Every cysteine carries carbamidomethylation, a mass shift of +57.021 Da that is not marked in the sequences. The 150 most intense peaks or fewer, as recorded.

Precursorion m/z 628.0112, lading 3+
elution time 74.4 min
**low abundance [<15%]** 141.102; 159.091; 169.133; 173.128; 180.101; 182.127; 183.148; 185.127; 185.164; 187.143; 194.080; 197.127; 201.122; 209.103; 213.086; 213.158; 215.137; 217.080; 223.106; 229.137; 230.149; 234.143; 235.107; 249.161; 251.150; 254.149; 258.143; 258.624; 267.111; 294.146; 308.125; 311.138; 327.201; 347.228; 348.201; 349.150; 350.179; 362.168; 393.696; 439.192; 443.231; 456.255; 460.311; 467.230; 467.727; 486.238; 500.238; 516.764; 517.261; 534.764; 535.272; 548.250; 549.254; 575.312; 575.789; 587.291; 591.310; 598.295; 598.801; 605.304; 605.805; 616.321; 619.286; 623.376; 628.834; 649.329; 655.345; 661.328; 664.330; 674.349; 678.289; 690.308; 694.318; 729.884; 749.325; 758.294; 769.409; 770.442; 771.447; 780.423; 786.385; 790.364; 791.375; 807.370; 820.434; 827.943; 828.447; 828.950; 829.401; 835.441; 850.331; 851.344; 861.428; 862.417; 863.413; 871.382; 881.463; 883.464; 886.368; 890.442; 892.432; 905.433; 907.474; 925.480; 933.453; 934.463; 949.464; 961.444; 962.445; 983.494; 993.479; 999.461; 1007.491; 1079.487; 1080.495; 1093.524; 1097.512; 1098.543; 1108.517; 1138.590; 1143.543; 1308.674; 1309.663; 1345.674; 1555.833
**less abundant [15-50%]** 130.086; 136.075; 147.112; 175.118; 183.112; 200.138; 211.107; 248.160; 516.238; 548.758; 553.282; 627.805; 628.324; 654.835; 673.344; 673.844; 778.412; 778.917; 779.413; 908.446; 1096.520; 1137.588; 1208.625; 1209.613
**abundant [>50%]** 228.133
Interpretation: VQVPLHATEHFYIVTK
Assignment confidence: 99%
Alternative assignments: none
Modified residues: none
Error: -1.6 ppm
Explained intensity: 40%
Cleavages seen: 12 of 15
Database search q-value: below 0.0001
From protein: PDPR (MEDL_41293, A0A8S3T426)
Location: 177-192
Species: Mytilus edulis
Order taken from the database: V1-Q2, T8-H10
Matched peaks: 147.112 [y_1]; 248.160 [y_2]; 347.228 [y_3]; 460.311 [y_4]; 623.376 [y_5]; 770.442 [y_6]; 1137.588 [y_9]; 1208.625 [y_10]; 1345.674 [y_11]; 673.344 [y_11++]; 729.884 [y_12++]; 1555.833 [y_13]; 778.412 [y_13++]; 827.943 [y_14++]; 228.133 [b_2]; 327.201 [b_3]; 130.086 [y_1-NH3]; 230.149 [y_2-H2O]; 769.409 [y_13-H2O++]; 883.464 [y_15-NH3++]; 211.107 [b_2-NH3]; 200.138 [a_2]; 348.201 [internal PLH]; 439.192 [internal HATE]; 649.329 [internal PLHATE]; 136.075 [imm. Y]; 229.137 [b_2 13C]; 249.161 [y_2 13C]; 673.844 [y_11++ 13C]; 674.349 [y_11++ 13C2]; 771.447 [y_6 13C]; 778.917 [y_13++ 13C]; 779.413 [y_13++ 13C2]; 828.447 [y_14++ 13C]; 828.950 [y_14++ 13C2]; 1138.590 [y_9 13C]

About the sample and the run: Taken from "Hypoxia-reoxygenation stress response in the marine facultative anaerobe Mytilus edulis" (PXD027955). This one is from Mytilus edulis. Conditions of this sample: material: digestive gland mitochondria; extract: phosphoprotein enrichment; treatment: hypoxia-reoxygenation (10 min anoxia, 15 min reoxygenation). Proteins were digested with trypsin. MS instrument: Q Exactive.